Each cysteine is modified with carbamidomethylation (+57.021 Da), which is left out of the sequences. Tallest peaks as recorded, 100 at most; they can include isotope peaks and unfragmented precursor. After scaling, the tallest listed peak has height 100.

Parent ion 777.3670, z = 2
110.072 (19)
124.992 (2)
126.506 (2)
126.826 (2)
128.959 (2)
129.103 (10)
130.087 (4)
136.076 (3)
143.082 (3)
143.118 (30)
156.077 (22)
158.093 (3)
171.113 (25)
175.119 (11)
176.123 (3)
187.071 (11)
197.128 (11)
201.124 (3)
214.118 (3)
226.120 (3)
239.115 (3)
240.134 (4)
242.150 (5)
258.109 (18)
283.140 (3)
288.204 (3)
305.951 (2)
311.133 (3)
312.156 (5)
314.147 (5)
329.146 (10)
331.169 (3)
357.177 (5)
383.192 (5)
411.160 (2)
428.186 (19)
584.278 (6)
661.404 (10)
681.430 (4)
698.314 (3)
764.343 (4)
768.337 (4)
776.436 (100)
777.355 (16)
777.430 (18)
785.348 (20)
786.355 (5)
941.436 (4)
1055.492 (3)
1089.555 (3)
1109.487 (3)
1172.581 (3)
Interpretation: AVADAANGVSNGVNGTH
Posterior probability: 0.99
Modifications: none
Molecular formula: C62H100N22O25
Error: -2.3 ppm
Matched intensity: 48%
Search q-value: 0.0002
From protein: cystathionine gamma-lyase (cys-16, Q1K900)
Location: 401-417
Species: Neurospora crassa
Measured neutral mass: 1552.719 Da
Residues whose order the peaks leave open: A1-V2, G8-V9, G12-V13, G15-T16
Annotated peaks: a2+ 143.12; b2+ 171.11; y1+ 156.08; y8+ 785.35; immonium H 110.07; y4+ 428.19; int. ADA 258.11; int. AD 187.07; int. ADAA 329.15; y6+ 584.28; b4+ 357.18; b3+ 242.15; y3+ 314.15; y8+ 13C 786.36; y8-NH3+ 768.34; y10+ 941.44; int. AA 143.08; y12-NH3+ 1109.49; y11+ 1055.49; y7+ 698.31; int. VN 214.12; y2-H2O+ 239.12; y4-NH3+ 411.16

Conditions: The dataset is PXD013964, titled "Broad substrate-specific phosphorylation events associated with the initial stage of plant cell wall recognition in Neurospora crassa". The specimen is from Neurospora crassa. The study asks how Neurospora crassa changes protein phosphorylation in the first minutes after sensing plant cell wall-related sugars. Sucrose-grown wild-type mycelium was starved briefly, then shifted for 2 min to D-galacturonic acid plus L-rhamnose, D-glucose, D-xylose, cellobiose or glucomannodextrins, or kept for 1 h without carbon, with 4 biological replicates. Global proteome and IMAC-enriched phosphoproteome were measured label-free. Sample details: strain: FGSC 2489; genotype: wild type; medium: Vogel's salts, pre-grown on 2% sucrose; treatment: D-galacturonic acid + L-rhamnose; dose: 1 mM each; time: 2 minute. The digestion used trypsin. Instrument: Q Exactive.